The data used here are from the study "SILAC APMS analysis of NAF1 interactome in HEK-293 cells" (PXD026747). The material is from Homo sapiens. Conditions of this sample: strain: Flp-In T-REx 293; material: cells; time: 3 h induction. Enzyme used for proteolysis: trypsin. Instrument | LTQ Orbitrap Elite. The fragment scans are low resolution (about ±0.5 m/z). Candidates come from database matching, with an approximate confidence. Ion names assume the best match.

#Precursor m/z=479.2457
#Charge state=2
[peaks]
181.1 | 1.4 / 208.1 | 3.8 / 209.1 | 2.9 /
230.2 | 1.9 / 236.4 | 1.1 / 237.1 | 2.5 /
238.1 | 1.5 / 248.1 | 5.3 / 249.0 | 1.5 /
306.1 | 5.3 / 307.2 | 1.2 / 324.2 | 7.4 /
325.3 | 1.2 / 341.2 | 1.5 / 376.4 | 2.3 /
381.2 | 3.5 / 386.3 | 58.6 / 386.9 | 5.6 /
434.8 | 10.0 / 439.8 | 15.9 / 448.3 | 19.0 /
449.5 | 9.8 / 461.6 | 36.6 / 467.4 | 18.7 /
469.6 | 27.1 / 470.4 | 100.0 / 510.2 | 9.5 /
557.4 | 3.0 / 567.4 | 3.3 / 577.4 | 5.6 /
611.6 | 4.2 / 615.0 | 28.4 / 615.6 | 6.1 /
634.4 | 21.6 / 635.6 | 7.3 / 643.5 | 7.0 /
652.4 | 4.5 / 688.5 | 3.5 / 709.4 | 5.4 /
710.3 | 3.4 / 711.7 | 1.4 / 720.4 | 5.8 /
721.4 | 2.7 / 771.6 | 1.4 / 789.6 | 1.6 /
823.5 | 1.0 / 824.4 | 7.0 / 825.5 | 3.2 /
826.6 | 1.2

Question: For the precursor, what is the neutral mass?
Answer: The neutral mass is 956.477 Da, from (m/z − 1.00728) × 2.

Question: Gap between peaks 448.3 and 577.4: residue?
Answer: Gap 129.1: glutamate (E), residue mass 129.0.

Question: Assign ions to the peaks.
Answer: parent-H2O++ at 470.4; y7++ at 386.3; y6+ at 634.4; y4+ at 448.3; y8-H2O++ at 434.8; b5+ at 510.2; b3+ at 324.2; y6+ isotope at 635.6; b7+ at 720.4; y5+ at 577.4; b3-H2O+ at 306.1; b4+ at 381.2; b7+ isotope at 721.4

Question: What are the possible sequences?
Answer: ADHGEPIGR[Label:13C(6)] [secure, 99%]

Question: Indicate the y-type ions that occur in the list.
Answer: y4, y5, y6 and y7.

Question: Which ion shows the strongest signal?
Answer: m/z 470.4: parent-H2O++, the whole peptide after loss of water.

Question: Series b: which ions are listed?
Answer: b3, b4, b5 and b7.

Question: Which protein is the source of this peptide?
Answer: Heat shock protein HSP 90-beta (HSP90AB1, P08238), residues 169 to 177; the same sequence is also encoded elsewhere (other genes: 1).